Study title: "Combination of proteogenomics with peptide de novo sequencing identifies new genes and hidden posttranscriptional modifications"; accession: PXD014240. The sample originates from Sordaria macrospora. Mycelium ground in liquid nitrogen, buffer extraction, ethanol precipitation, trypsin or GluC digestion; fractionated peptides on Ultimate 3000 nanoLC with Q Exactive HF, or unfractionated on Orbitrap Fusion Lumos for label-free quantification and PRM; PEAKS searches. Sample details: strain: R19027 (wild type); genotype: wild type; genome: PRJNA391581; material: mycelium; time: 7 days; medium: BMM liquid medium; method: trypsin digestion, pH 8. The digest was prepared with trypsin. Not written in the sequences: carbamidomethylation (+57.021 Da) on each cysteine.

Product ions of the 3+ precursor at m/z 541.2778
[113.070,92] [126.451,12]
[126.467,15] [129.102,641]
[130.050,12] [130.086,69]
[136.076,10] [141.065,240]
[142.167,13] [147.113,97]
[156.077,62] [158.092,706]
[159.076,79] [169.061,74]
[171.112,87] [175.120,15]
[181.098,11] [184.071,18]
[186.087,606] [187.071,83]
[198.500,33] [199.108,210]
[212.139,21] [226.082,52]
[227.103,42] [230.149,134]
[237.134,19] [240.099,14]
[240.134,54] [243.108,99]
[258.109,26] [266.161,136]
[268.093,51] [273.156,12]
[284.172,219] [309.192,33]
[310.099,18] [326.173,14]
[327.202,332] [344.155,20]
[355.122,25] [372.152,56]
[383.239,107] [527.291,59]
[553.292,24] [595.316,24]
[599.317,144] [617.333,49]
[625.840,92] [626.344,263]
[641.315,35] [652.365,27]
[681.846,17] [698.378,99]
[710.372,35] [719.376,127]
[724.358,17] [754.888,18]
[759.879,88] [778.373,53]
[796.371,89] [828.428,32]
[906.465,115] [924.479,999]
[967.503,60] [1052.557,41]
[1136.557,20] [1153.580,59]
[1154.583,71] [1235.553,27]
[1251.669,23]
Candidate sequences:
1. NAGEPTKPEVSEVHK, probability 0.99
PTMs: none | Precursor error: +0.5 ppm | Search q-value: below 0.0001 | From protein: PX domain-containing protein (SMACR_01604, A0A8S9A2C1) | Location: 944-958 | Species: Sordaria macrospora | Order not shown by the fragments: N1-A2, P5-K7, P8-E9, S11-E12
Identified fragments: 924.479: y8 | 158.092: a2 | 129.102: y1-H2O | 186.087: b2 | 327.202: int. PTK | 284.172: y2 | 199.108: int. PT | 599.317: y5 | 266.161: y2-H2O | 230.149: int. TK | 906.465: y8-H2O | 383.239: y3 | 698.378: y6 | 243.108: b3 | 147.113: y1 | 625.840: y11++ | 171.112: int. PT-CO | 187.071: int. GE | 159.076: int. GE-CO | 169.061: b2-NH3 | 130.086: y1-NH3 | 372.152: b4 | 778.373: b8-NH3 | 226.082: b3-NH3 | 617.333: y11-NH3++ | 227.103: int. EP | 641.315: int. PEVSEV | 309.192: int. PTK-H2O | 652.365: int. PTKPEV | 258.109: int. AGE | 355.122: b4-NH3 | 212.139: int. TK-H2O | 344.155: a4 | 237.134: int. VH | 681.846: y12-NH3++ | 326.173: int. PEV | 240.099: int. AGE-H2O | 181.098: int. PT-H2O